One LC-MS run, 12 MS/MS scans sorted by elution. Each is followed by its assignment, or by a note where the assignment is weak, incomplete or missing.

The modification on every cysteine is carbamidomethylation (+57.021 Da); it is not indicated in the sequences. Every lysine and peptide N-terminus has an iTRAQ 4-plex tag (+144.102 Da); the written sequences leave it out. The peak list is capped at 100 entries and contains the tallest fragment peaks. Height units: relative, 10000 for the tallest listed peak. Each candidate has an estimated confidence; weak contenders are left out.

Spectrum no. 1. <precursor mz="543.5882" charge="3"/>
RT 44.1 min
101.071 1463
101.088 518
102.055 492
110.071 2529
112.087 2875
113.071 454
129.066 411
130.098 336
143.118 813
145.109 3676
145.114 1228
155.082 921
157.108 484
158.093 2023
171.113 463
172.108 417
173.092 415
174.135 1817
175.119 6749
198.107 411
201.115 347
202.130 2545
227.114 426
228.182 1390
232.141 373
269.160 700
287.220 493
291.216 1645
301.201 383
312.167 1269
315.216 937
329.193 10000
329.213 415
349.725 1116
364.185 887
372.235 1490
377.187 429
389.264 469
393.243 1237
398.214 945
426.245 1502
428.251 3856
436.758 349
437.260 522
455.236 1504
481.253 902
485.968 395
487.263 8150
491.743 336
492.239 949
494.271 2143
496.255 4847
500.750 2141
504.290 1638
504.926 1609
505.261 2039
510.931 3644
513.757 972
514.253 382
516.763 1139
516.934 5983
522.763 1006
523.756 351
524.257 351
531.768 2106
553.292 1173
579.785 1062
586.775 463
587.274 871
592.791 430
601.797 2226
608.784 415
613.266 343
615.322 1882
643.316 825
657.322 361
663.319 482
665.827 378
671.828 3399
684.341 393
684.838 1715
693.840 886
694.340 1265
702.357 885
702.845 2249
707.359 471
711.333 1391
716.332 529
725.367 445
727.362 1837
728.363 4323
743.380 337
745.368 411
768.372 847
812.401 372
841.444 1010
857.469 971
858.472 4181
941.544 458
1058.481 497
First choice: GLGDQSSSRTS(ph)PGR
Est. probability: 95%
Modifications: phosphorylation on S11; Elemental formula: C58[13C]3H106N22[15N]O27P; Calculated mass: 1627.7437 Da; Matched intensity: 39%; Cleavages seen: 10 of 13
Annotation: 329.193 y(3) | 487.263 b(4) | 175.119 y(1) | 145.109 cleaved tag | 510.931 parent-98^3 | 112.087 immonium R-17 | 202.130 b(1) | 601.797 b(11)-98^2 | 158.093 y(1)-17 | 615.322 b(5) | 174.135 a(1) | 372.235 b(3) | 101.071 immonium Q | 312.167 y(3)-17 | 516.763 b(9)^2 | 522.763 y(10)-98^2 | 398.214 y(4)-98 | 315.216 b(2) | 702.357 b(6) | 287.220 a(2) | 157.108 y(1)-18 | 608.784 y(12)-98^2 | 684.341 b(6)-18 | 232.141 y(2)

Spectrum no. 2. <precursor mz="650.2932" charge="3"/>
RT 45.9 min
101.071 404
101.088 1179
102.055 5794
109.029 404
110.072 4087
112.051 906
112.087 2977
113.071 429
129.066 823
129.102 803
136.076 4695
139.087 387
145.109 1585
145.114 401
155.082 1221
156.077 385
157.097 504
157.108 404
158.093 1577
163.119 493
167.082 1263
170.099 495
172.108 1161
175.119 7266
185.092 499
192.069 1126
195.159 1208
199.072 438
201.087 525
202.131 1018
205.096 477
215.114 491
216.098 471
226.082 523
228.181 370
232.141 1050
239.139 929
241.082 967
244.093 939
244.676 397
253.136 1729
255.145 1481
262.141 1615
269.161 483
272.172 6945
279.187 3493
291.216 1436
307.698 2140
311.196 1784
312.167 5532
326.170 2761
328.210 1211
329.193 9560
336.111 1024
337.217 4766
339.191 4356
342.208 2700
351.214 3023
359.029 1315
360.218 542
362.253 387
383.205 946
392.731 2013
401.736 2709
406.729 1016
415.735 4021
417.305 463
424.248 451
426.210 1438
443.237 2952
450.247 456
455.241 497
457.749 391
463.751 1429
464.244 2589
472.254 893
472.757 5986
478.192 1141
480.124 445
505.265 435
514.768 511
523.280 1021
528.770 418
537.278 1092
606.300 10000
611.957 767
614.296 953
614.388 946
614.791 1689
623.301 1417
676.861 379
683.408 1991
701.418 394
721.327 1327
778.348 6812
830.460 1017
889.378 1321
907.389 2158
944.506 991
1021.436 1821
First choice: KAS(ph)GSENEGDYNPGR
Est. probability: 98%
Modifications: phosphorylation on S3; Elemental formula: C71[13C]6H122N23[15N]2O32P; Calculated mass: 1947.8567 Da; Matched intensity: 55%; Cleavages seen: 11 of 14
Annotation: 606.300 y(5) | 329.193 y(3) | 175.119 y(1) | 778.348 y(7) | 472.757 b(7)-98^2 | 102.055 immonium E | 312.167 y(3)-17 | 136.076 immonium Y | 415.735 b(6)-98^2 | 279.187 b(3)-98^2 | 351.214 b(5)-98^2 | 112.087 immonium R-17 | 443.237 y(4) | 907.389 y(8) | 307.698 b(4)-98^2 | 1021.436 y(9) | 145.109 cleaved tag | 158.093 y(1)-17 | 426.210 y(4)-17 | 623.301 b(10)-98^2 | 721.327 y(6) | 889.378 y(8)-18 | 155.082 int. PG | 537.278 b(8)-98^2 | 232.141 y(2) | 830.460 b(6)-98 | 944.506 b(7)-98 | 614.388 b(4)-98 | 244.093 int. EN | 226.082 int. EN-18 | 215.114 y(2)-17 | 216.098 int. EN-28 | 417.305 b(1) | 157.108 y(1)-18 | 244.676 b(2)^2 | 701.418 b(5)-98

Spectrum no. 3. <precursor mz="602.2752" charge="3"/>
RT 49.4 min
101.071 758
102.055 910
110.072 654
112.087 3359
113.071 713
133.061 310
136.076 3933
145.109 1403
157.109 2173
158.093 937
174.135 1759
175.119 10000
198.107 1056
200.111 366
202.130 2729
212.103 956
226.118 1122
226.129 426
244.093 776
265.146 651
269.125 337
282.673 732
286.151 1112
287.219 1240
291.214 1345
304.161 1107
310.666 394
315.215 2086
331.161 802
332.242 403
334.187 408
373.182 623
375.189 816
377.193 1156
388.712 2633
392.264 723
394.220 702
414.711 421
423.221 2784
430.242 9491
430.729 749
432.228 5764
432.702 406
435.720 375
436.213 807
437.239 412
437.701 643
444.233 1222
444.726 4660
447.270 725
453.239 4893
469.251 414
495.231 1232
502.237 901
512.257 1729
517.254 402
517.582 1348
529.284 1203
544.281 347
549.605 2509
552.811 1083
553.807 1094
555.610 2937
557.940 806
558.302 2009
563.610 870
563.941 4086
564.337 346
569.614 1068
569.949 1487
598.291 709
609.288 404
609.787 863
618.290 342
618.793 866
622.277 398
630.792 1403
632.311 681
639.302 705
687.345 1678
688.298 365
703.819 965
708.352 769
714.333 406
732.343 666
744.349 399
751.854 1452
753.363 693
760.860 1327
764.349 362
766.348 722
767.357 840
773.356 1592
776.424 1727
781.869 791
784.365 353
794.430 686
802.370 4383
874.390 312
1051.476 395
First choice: GLDQEDYGRS(ph)RER
Est. probability: 99%
Modifications: phosphorylation on S10; Elemental formula: C67[13C]3H114N24[15N]O29P; Calculated mass: 1803.8023 Da; Matched intensity: 46%; Cleavages seen: 8 of 12
Annotation: 175.119 y(1) | 430.242 b(3) | 453.239 y(7)-98^2 | 802.370 b(6) | 136.076 immonium Y | 112.087 immonium R-17 | 202.130 b(1) | 157.109 y(1)-18 | 315.215 b(2) | 558.302 b(4) | 174.135 a(1) | 687.345 b(5) | 569.949 parent-98^3 isotope | 145.109 cleaved tag | 287.219 a(2) | 529.284 y(4)-98 | 377.193 int. YGR | 286.151 y(2)-18 | 304.161 y(2) | 569.614 parent-98^3 | 158.093 y(1)-17 | 102.055 immonium E | 101.071 immonium Q | 639.302 y(10)-98^2 | 753.363 y(12)-98^2 | 265.146 y(4)-98^2 | 688.298 y(10)^2 | 784.365 b(6)-18

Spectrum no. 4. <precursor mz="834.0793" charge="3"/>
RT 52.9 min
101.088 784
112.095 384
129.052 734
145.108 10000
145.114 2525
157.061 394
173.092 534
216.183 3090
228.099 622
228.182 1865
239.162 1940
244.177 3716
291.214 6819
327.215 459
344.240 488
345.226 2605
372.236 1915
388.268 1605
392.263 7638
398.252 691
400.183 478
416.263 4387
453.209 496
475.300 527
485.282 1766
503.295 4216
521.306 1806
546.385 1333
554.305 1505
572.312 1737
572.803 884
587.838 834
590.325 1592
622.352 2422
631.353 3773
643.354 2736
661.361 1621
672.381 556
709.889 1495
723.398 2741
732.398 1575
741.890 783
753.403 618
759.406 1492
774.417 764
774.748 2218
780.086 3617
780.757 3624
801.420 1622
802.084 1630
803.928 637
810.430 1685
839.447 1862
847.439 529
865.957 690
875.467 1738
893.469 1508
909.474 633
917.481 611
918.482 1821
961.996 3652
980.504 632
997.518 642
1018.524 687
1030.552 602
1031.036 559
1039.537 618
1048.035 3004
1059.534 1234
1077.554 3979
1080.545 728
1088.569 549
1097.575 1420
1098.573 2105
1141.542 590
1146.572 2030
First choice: VTASSAATSKS(ph)PSM(ox)STTETK
Est. probability: 75%
Lower-ranked matches: VTASSAATS(ph)KSPSM(ox)STTETK [10%]; VTASSAAT(ph)SKSPSM(ox)STTETK [10%]
The peaks do not settle the modification site.
Annotation, assuming the first: 145.108 cleaved tag | 392.263 y(2) | 291.214 y(1) | 416.263 b(3) | 503.295 b(4) | 1077.554 y(9)-64 | 631.353 b(11)-98^2 | 244.177 b(1) | 216.183 a(1) | 723.398 y(5) | 643.354 b(6)-18 | 345.226 b(2) | 622.352 y(4) | 521.306 y(3) | 485.282 b(4)-18 | 572.312 b(5)-18 | 810.430 y(6) | 801.420 parent-98^3 | 661.361 b(6) | 388.268 a(3) | 590.325 b(5) | 732.398 b(7) | 893.469 y(7)-64 | 587.838 b(10)-18^2 | 741.890 y(11)-98^2 | 398.252 b(3)-18 | 980.504 y(8)-64 | 1141.542 y(9) | 173.092 int. TA | 475.300 a(4) | 327.215 b(2)-18

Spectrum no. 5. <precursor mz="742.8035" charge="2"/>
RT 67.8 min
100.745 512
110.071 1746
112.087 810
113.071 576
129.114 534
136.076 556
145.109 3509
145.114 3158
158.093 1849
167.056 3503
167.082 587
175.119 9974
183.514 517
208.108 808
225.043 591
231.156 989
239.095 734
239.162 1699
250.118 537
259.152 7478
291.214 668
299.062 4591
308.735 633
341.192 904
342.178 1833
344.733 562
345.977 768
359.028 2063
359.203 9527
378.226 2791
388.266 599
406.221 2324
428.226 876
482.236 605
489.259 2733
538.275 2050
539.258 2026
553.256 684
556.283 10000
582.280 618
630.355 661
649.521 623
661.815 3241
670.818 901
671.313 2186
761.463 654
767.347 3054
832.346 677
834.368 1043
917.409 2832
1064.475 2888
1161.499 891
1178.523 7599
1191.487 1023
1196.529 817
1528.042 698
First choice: NFM(ox)YDQS(ph)PSR
Est. probability: 99%
Modifications: oxidation on M3 and phosphorylation on S7; Elemental formula: C57[13C]3H90N16[15N]O23PS; Calculated mass: 1483.5925 Da; Matched intensity: 54%; Cleavages seen: 5 of 9
Annotation: 556.283 y(5)-98 | 175.119 y(1) | 359.203 y(3) | 259.152 b(1) | 145.109 cleaved tag | 767.347 b(5)-64 | 378.226 a(2) | 489.259 b(3)-64 | 406.221 b(2) | 671.313 y(6)-98 | 158.093 y(1)-17 | 342.178 y(3)-17 | 834.368 y(7)-98 | 231.156 a(1) | 341.192 y(3)-18 | 428.226 y(4)-98 | 112.087 immonium R-17 | 553.256 b(3) | 136.076 immonium Y | 129.114 immonium R

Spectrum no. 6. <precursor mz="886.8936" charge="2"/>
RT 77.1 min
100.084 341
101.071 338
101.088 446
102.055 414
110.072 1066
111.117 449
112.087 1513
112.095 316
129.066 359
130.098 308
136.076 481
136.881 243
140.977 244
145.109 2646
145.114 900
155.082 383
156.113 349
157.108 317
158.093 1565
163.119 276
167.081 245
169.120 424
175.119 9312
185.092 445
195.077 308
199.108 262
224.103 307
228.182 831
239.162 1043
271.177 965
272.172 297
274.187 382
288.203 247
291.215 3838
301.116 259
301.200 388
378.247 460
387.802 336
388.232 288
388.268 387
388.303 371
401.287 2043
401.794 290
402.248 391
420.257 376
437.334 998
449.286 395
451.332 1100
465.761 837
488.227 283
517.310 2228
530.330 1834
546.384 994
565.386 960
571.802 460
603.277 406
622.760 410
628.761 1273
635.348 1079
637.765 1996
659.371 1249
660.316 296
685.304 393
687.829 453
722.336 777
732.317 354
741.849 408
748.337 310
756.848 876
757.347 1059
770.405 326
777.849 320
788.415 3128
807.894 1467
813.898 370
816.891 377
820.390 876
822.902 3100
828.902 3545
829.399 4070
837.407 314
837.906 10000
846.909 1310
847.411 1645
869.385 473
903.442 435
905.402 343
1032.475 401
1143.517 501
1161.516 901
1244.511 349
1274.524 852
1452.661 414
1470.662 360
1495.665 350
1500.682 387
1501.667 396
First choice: SS(ph)GREEDEEELLR
Est. probability: 90%
Lower-ranked matches: S(ph)SGREEDEEELLR [10%]
The peaks do not settle the modification site.
Modifications: phosphorylation on S2; Elemental formula: C65[13C]3H114N20[15N]O32P; Calculated mass: 1771.7747 Da; Matched intensity: 43%; Cleavages seen: 8 of 12
Annotation, assuming the first: 837.906 parent-98^2 | 175.119 y(1) | 788.415 y(6) | 145.109 cleaved tag | 401.287 y(3) | 637.765 b(10)-98^2 | 530.330 y(4) | 158.093 y(1)-17 | 112.087 immonium R-17 | 659.371 y(5) | 271.177 y(2)-17 | 1274.524 b(10)-98 | 722.336 y(12)-98^2 | 1143.517 y(9)-18 | 687.829 y(11)^2 | 903.442 y(7) | 102.055 immonium E | 1500.682 b(12)-98 | 770.405 y(6)-18 | 157.108 y(1)-18 | 288.203 y(2)

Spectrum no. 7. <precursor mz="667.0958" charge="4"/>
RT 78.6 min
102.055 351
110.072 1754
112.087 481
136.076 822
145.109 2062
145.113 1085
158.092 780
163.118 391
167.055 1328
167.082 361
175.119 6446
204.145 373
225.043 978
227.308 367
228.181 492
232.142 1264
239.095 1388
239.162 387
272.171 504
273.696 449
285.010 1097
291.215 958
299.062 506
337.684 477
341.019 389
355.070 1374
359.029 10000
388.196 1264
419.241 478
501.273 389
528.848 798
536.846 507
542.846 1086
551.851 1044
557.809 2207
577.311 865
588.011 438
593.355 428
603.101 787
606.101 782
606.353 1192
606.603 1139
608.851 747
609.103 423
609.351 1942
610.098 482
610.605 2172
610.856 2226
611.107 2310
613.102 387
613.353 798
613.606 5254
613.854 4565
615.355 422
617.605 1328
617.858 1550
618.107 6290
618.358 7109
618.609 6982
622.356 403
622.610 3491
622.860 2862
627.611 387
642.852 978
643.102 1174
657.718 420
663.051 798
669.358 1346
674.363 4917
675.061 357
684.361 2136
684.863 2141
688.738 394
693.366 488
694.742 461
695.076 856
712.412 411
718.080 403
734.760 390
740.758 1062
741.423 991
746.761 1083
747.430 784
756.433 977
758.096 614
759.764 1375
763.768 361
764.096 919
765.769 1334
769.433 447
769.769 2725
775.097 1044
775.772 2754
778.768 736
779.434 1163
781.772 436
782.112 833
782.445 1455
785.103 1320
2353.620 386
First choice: SS(ph)SLGKKPSS(ph)LGNRPSAPFR
Est. probability: 30%
Lower-ranked matches: SSS(ph)LGKKPSS(ph)LGNRPSAPFR [30%]; SS(ph)SLGKKPS(ph)SLGNRPSAPFR [15%]; SSS(ph)LGKKPS(ph)SLGNRPSAPFR [10%]
The peaks do not settle the modification site.
Annotation, assuming the first: 175.119 y(1) | 674.363 y(6) | 557.809 y(10)^2 | 145.109 cleaved tag | 232.142 b(1) | 388.196 b(3)-98 | 551.851 b(7)-98^2 | 577.311 y(5) | 158.092 y(1)-17 | 112.087 immonium R-17 | 419.241 y(3) | 337.684 y(6)^2 | 501.273 y(9)^2 | 204.145 a(1)

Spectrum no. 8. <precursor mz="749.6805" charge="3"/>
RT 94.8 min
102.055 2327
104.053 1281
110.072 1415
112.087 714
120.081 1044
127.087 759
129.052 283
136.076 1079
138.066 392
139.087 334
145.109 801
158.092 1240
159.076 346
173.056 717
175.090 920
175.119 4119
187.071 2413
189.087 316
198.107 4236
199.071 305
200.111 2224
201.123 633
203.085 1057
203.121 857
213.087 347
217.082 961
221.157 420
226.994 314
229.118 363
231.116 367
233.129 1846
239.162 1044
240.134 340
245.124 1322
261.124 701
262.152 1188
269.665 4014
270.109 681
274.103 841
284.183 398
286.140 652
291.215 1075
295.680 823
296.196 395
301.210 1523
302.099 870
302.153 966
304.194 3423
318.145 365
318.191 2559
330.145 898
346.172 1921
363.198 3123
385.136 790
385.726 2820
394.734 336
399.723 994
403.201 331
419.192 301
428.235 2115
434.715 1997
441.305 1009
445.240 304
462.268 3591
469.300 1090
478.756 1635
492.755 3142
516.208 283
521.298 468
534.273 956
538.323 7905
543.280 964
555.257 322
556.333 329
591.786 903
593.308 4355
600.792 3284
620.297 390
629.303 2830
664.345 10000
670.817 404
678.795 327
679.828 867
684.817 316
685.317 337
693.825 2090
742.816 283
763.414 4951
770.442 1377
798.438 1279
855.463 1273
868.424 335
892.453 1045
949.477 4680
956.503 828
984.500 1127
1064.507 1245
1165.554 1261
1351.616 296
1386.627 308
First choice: RPAS(ph)PYGETDGEVAMVTSR
Est. probability: 99%
Modifications: phosphorylation on S4; Elemental formula: C88[13C]3H148N26[15N]O35PS; Calculated mass: 2246.0160 Da; Matched intensity: 74%; Cleavages seen: 14 of 18
Annotation: 664.345 y(6) | 538.323 b(4)-98 | 763.414 y(7) | 949.477 y(9) | 593.308 y(5) | 175.119 y(1) | 269.665 b(4)-98^2 | 462.268 y(4) | 600.792 b(10)-98^2 | 492.755 b(8)-98^2 | 363.198 y(3) | 629.303 b(11)-98^2 | 318.191 b(5)-98^2 | 187.071 int. GE | 102.055 immonium E | 428.235 b(7)-98^2 | 693.825 b(12)-98^2 | 346.172 y(3)-17 | 233.129 int. PY-28 | 301.210 b(1) | 245.124 y(2)-17 | 104.053 immonium M | 798.438 b(6)-98 | 855.463 b(7)-98 | 1165.554 y(11) | 1064.507 y(10) | 158.092 y(1)-17 | 262.152 y(2) | 984.500 b(8)-98 | 469.300 b(3) | 136.076 immonium Y | 203.085 int. AM | 892.453 y(8) | 441.305 a(3) | 399.723 b(6)-98^2 | 302.153 int. VAM | 543.280 b(9)-98^2 | 217.082 int. TD | 175.090 int. AM-28 | 302.099 int. DGE | 203.121 int. MV-28 | 274.103 int. TDG | 145.109 cleaved tag | 173.056 int. DG | 112.087 immonium R-17 | 261.124 int. PY | 286.140 int. GEV | 201.123 int. VT | 231.116 int. MV | 318.145 int. PYG | 229.118 int. EV | 159.076 int. GE-28 | 403.201 int. AMVT | 189.087 int. TS | 199.071 int. TD-18 | 445.240 y(4)-17 | 1351.616 y(13) | 742.816 b(12)^2

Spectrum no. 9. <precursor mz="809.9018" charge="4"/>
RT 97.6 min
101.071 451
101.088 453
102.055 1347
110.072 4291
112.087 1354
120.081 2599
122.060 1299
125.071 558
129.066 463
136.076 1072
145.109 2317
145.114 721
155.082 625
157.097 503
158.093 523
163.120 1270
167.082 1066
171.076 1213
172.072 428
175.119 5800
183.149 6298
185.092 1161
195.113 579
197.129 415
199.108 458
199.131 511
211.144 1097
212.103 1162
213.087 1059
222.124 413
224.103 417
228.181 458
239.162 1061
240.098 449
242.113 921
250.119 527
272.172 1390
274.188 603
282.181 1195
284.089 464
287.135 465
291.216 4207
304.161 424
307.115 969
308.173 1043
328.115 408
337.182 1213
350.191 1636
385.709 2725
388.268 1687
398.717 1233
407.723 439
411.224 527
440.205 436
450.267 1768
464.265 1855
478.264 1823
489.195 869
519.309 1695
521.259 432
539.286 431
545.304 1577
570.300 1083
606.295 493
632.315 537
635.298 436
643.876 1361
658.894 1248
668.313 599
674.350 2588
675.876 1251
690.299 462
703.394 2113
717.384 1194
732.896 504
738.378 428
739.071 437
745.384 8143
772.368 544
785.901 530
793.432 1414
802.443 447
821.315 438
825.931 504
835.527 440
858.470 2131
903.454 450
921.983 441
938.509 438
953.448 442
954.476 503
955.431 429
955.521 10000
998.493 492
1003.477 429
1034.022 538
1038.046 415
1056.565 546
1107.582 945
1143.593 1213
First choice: RM(ox)APTPIPTRS(ph)PSDSSTASTPIAEQIER
Est. probability: 65%
Lower-ranked matches: RM(ox)APT(ph)PIPTRSPSDSSTASTPIAEQIER [10%]; RM(ox)APTPIPT(ph)RSPSDSSTASTPIAEQIER [5%]
The peaks do not settle the modification site.
Annotation, assuming the first: 955.521 y(8) | 745.384 y(6) | 175.119 y(1) | 674.350 y(5) | 145.109 cleaved tag | 858.470 y(7) | 464.265 b(7)^2 | 478.264 y(8)^2 | 350.191 b(5)-18^2 | 545.304 y(4) | 112.087 immonium R-17 | 102.055 immonium E | 675.876 b(11)-98^2 | 398.717 b(6)-18^2 | 1143.593 y(10) | 282.181 int. PIA | 717.384 b(5) | 1056.565 y(9) | 411.224 int. PIAE | 158.093 y(1)-17 | 287.135 y(2)-17 | 101.071 immonium Q | 407.723 b(6)^2 | 539.286 int. PIAEQ | 304.161 y(2)

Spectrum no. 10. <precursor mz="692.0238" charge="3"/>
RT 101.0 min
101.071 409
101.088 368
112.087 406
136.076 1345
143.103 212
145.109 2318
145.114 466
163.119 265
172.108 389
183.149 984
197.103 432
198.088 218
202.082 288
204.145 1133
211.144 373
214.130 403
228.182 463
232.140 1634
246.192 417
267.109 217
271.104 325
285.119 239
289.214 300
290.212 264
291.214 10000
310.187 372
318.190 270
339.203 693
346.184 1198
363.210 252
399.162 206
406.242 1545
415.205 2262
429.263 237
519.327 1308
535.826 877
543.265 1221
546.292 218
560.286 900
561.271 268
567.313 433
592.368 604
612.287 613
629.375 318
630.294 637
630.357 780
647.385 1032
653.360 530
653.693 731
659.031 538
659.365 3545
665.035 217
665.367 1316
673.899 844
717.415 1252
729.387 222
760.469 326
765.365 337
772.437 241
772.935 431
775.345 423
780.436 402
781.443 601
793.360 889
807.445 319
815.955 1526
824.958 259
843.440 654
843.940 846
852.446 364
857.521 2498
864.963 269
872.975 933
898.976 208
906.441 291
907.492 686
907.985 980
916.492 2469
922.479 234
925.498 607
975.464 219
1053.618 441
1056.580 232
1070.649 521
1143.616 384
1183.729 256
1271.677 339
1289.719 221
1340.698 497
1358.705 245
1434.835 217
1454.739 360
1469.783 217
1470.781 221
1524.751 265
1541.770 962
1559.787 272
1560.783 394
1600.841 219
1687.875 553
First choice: SNS(ph)QSYIGRPIQLDK
Est. probability: 90%
Lower-ranked matches: SNSQS(ph)YIGRPIQLDK [5%]
The peaks do not settle the modification site.
Modifications: phosphorylation on S3; Elemental formula: C81[13C]6H145N24[15N]2O30P; Calculated mass: 2073.0500 Da; Matched intensity: 68%; Cleavages seen: 13 of 14
Annotation, assuming the first: 291.214 y(1) | 659.365 parent-98^3 | 857.521 y(6) | 145.109 cleaved tag | 415.205 b(3)-98 | 232.140 b(1) | 406.242 y(2) | 815.955 y(13)-98^2 | 136.076 immonium Y | 519.327 y(3) | 717.415 y(11)^2 | 543.265 b(4)-98 | 346.184 b(2) | 204.145 a(1) | 647.385 y(4) | 183.149 int. PI-28 | 872.975 y(14)-98^2 | 560.286 b(9)-98^2 | 793.360 b(6)-98 | 535.826 y(8)^2 | 843.940 b(14)-98^2 isotope | 673.899 y(10)^2 | 630.357 y(4)-17 | 339.203 int. PIQ | 843.440 b(14)-98^2 | 630.294 b(5)-98 | 592.368 y(9)^2 | 781.443 y(12)^2 | 1070.649 y(8) | 1053.618 y(8)-17 | 567.313 int. PIQLD | 772.935 y(12)-17^2 | 101.071 immonium Q | 112.087 immonium R-17 | 214.130 int. GR | 211.144 int. PI | 760.469 y(5) | 629.375 y(4)-18 | 906.441 b(7)-98 | 318.190 a(2) | 1183.729 y(9) | 772.437 y(12)-18^2 | 429.263 y(6)^2 | 729.387 b(12)-98^2

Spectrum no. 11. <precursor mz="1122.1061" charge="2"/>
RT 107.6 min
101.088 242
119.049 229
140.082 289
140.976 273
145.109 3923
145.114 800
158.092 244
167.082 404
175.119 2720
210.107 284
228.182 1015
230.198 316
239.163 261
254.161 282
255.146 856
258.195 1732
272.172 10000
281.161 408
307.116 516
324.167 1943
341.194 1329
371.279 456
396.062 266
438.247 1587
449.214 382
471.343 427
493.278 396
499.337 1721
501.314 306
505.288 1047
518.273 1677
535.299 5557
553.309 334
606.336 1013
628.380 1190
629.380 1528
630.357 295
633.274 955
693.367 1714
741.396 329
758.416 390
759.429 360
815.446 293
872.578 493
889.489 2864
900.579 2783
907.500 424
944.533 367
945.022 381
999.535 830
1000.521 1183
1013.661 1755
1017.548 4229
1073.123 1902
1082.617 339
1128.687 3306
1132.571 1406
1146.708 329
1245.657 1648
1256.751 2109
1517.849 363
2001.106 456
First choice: ILQEKLDQPVSAPPS(ph)PR
Est. probability: 99%
Modifications: phosphorylation on S15; Elemental formula: C91[13C]6H164N25[15N]2O31P; Calculated mass: 2242.1966 Da; Matched intensity: 80%; Cleavages seen: 11 of 16
Annotation: 272.172 y(2) | 535.299 y(5)-98 | 1017.548 y(10)-98 | 145.109 cleaved tag | 1128.687 b(7) | 889.489 y(9)-98 | 900.579 b(5) | 175.119 y(1) | 1256.751 b(8) | 1073.123 parent-98^2 | 1013.661 b(6) | 258.195 b(1) | 499.337 b(3) | 693.367 y(7)-98 | 1245.657 y(12)-98 | 438.247 y(4)-98 | 629.380 int. KLDQ | 1132.571 y(11)-98 | 341.194 y(3)-98 | 628.380 b(4) | 606.336 y(6)-98 | 633.274 y(5) | 255.146 y(2)-17 | 872.578 a(5) | 371.279 b(2) | 471.343 a(3) | 944.533 y(16)-98^2 | 1517.849 y(13)-98 | 759.429 y(13)-98^2 | 230.198 a(1) | 501.314 int. KLD | 630.357 int. EKLD | 254.161 y(2)-18 | 158.092 y(1)-17

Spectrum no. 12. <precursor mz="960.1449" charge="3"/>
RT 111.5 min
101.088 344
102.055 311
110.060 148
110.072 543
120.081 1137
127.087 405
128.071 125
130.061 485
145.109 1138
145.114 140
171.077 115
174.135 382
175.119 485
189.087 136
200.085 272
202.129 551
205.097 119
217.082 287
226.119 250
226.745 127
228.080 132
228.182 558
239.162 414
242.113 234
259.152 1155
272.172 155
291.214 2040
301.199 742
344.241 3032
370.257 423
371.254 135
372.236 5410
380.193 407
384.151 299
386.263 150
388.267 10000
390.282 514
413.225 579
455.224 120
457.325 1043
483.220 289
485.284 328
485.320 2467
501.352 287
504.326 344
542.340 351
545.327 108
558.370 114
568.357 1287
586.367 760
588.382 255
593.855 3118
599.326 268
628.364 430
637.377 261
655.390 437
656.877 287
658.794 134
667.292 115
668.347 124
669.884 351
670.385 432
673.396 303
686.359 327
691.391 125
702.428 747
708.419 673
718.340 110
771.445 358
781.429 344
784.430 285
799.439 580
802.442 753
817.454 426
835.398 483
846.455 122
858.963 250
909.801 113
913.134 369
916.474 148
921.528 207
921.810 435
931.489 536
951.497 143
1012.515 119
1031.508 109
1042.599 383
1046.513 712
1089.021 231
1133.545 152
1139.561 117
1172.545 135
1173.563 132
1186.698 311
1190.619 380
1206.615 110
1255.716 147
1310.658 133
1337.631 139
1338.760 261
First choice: GGLLTSEEDSGFSTS(ph)PKDNSLPK
Est. probability: 90%
Lower-ranked matches: GGLLTSEEDSGFS(ph)TSPKDNSLPK [5%]
The peaks do not settle the modification site.
Modifications: phosphorylation on S15; Elemental formula: C112[13C]9H197N29[15N]3O46P; Calculated mass: 2877.4010 Da; Matched intensity: 73%; Cleavages seen: 19 of 22
Annotation, assuming the first: 388.267 y(2) | 372.236 b(3) | 593.855 y(8)^2 | 344.241 a(3) | 485.320 b(4) | 291.214 y(1) | 568.357 b(5)-18 | 259.152 b(2) | 145.109 cleaved tag | 120.081 immonium F | 457.325 a(4) | 586.367 b(5) | 802.442 b(7) | 702.428 y(5) | 1046.513 b(9) | 799.439 y(6)-18 | 202.129 b(1) | 931.489 b(8) | 655.390 b(6)-18 | 628.364 y(9)-98^2 | 817.454 y(6) | 370.257 y(2)-18 | 174.135 a(1) | 485.284 int. PKD | 686.359 int. PKDNS | 1186.698 y(8) | 102.055 immonium E | 673.396 b(6) | 217.082 int. SE | 501.352 y(3) | 784.430 b(7)-18 | 599.326 int. PKDN | 588.382 y(4) | 1133.545 b(10) | 1255.716 y(9)-98 | 1337.631 b(12) | 189.087 int. TS | 1172.545 b(11)-18 | 668.347 y(9)-18^2 | 205.097 int. GF | 171.077 int. TS-18 | 558.370 a(5) | 545.327 y(7)^2

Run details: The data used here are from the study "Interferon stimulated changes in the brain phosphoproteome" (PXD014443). The sample comes from Mus musculus. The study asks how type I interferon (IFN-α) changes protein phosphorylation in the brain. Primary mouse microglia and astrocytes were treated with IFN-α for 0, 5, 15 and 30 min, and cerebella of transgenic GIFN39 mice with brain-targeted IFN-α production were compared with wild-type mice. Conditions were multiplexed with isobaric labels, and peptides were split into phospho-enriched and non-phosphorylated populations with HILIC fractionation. The sample: material: primary astrocytes; extract: singly phosphorylated peptides; fraction: 2. Digest: trypsin. Data were collected on Q Exactive.